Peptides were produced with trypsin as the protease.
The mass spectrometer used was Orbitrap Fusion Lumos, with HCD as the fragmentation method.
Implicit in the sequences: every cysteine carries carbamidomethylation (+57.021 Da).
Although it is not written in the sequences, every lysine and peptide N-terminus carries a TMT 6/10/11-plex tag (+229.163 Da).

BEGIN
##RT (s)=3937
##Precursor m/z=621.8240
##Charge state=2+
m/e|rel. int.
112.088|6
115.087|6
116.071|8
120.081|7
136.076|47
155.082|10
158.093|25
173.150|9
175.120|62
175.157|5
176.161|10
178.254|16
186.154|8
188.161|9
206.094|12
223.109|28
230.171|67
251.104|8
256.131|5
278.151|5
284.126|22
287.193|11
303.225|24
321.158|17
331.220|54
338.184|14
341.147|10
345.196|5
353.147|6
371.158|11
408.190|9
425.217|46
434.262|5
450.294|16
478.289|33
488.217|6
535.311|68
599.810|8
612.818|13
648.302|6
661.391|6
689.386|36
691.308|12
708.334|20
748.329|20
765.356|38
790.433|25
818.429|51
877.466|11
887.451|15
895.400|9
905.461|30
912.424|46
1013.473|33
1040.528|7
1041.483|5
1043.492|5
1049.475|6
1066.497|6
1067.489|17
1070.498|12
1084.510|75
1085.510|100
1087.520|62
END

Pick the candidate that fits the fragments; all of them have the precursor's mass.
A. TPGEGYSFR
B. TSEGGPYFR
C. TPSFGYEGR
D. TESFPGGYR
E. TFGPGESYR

Chosen: E (TFGPGESYR). b and y ions with a match: 4 for A, 3 for B, 4 for C, 5 for D and 12 for E.

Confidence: 99%
Identified fragments: 112.088 (R-NH3 immonium), 120.081 (F immonium), 136.076 (Y immonium), 155.082 (int. GP), 158.093 (y1-NH3), 175.120 (y1), 223.109 (int. SY-CO), 230.171 (whole tag), 251.104 (int. SY), 284.126 (int. PGE), 303.225 (a1), 321.158 (y2-NH3), 331.220 (b1), 338.184 (y2), 341.147 (int. GPGE), 371.158 (int. PGES), 408.190 (y3-NH3), 425.217 (y3), 450.294 (a2), 478.289 (b2), 535.311 (b3), 612.818 (prec-H2O++), 661.391 (a5), 689.386 (b5), 691.308 (y6-NH3), 708.334 (y6), 748.329 (y7-NH3), 765.356 (y7), 790.433 (a6), 818.429 (b6), 877.466 (a7), 887.451 (b7-H2O), 895.400 (y8-NH3), 905.461 (b7), 912.424 (y8)